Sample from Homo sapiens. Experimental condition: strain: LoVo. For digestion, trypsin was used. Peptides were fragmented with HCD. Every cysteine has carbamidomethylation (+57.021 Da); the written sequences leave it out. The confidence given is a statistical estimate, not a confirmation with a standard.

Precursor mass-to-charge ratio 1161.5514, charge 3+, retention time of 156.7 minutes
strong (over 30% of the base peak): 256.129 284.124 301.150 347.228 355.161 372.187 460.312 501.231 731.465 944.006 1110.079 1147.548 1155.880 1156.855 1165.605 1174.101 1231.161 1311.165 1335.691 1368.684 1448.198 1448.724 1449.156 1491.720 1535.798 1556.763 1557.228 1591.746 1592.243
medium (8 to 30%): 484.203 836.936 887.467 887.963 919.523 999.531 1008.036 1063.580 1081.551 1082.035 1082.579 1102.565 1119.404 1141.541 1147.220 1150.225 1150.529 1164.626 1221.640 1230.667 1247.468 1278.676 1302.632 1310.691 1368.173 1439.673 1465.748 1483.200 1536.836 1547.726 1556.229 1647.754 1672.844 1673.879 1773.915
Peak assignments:
ion	m/z
b2-17	284.124
b2	301.150
y3	347.228
b3-17	355.161
b3	372.187
y4	460.312
b4-17	484.203
b4	501.231
y7	731.465
y18^2	836.936
y19^2	887.467
y19^2 13C	887.963
y9	919.523
y20^2	944.006
y21-17^2	999.531
y21^2	1008.036
y11	1063.580
y22^2	1081.551
y23^2	1110.079
b9-17	1119.404
prec-17^3	1155.880
y12	1164.626
y24-17^2	1165.605
y24^2	1174.101
y13	1221.640
b10-17	1247.468
y14	1278.676
y15	1335.691
y27^2	1368.173
y27^2 13C	1368.684
y28-17^2	1439.673
y28^2	1448.198
y29-17^2	1483.200
y29^2	1491.720
y17	1535.798
y30-17^2	1547.726
y30^2	1556.229
y31^2	1591.746
y31^2 13C	1592.243
y32-17^2	1647.754
y19	1773.915
Rank 1: [Carbamyl]-KEAESCDCLQGFQLTHSLGGGTGSGMGTLLISK
Match probability: 50%
Lower-ranked matches: [Carbamyl]-KEAESCDCLQGFQLTHSLGGGTGSGMGTLLLSK (50%)
The I/L forms fit the peaks equally well.